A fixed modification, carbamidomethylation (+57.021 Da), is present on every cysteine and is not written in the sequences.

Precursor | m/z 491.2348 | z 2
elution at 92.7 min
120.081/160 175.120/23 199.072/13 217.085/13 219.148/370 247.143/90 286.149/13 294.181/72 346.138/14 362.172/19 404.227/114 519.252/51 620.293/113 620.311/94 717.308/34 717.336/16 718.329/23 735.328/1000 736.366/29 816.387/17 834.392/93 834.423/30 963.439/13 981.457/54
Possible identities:
- FVDTN(deam)TQR, 99%
Formula: C41H64N12O16; Theoretical neutral mass: 980.4563 Da; Bond coverage: 6 of 7; From protein: Trigger factor (tig, P56420); Residues: 153-160; Species: Helicobacter pylori; Order taken from the database: T6-Q7
Ion assignments:
| m/z | ion |
|---|---|
| 120.081 | imm. F |
| 175.120 | y1 |
| 219.148 | a2 |
| 247.143 | b2 |
| 286.149 | y2-NH3 |
| 362.172 | b3 |
| 404.227 | y3 |
| 519.252 | y4 |
| 620.293 | y5 |
| 717.308 | y6-H2O |
| 735.328 | y6 |
| 816.387 | y7-H2O |
| 834.392 | y7 |
| 981.457 | prec |

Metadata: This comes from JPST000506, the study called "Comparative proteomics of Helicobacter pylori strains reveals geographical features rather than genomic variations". Conditions of this sample: organism: Helicobacter pylori. The enzyme used for digestion was trypsin.